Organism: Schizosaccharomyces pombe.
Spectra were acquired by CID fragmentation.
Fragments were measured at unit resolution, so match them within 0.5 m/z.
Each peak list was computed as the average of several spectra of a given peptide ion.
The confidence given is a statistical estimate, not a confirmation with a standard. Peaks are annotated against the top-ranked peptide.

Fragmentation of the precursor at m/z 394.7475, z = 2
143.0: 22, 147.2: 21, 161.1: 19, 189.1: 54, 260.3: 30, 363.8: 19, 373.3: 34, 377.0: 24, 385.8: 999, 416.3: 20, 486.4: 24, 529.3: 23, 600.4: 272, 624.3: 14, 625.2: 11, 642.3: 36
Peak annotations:
| m/z | ion |
|---|---|
| 147.2 | y1 |
| 260.3 | y2 |
| 373.3 | y3 |
| 486.4 | y4 |
| 600.4 | y5 |
| 189.1 | b2 |
| 416.3 | b4 |
| 529.3 | b5 |
| 642.3 | b6 |
| 161.1 | a2 |
| 385.8 | precursor-18^2 |
Best match: STNIILK (prob. 99%)
Modified residues: none | Molecular formula: C35H65N9O11 | Share of listed intensity explained: 94% | Backbone bonds with an ion: 5 of 6 | Protein: Putative uncharacterized hydrolase C1020.07 (SPCC1020.07, O59760) | Species: Schizosaccharomyces pombe | Order not shown by the fragments: S1-T2